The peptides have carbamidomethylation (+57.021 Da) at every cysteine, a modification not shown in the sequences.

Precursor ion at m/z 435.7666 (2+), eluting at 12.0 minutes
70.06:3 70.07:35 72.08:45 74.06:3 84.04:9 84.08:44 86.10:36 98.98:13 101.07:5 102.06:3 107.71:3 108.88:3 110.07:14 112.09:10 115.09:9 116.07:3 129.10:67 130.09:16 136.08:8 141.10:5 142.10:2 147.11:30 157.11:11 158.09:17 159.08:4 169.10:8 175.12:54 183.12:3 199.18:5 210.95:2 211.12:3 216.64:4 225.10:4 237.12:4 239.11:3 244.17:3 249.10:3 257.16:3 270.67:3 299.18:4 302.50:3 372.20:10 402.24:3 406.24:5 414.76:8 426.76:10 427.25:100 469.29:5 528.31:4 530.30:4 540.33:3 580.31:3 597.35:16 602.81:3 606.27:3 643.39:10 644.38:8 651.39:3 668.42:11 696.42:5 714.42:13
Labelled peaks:
  72.08 imm(V)
  84.04 imm(Q-NH3)
  86.10 imm(L/I)
  101.07 imm(Q)
  112.09 imm(R-NH3)
  157.11 y1-H2O
  158.09 y1-NH3
  175.12 y1
  211.12 b2-NH3
  257.16 y2-NH3
  270.67 b5^2
  299.18 b6^2
  402.24 y4
  426.76 precursor-H2O^2
  427.25 precursor-NH3^2
  469.29 b4
  530.30 y5
  540.33 b5
  580.31 b6-NH3
  597.35 b6
  643.39 y6
  668.42 a7
  696.42 b7
  714.42 y7
Potential peptides:
* RALQAGVR (prob. 99%)
Mods: none; Chemical formula: C36H67N15O10; Monoisotopic mass: 869.5195 Da; Error: -1.0 ppm; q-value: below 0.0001; Precursor neutral mass: 869.519 Da; Residues whose order the peaks leave open: none

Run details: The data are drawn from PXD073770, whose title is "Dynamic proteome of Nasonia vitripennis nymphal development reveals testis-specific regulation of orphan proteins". Derived from Nasonia vitripennis. Digest: trypsin. The data come from Q Exactive HF.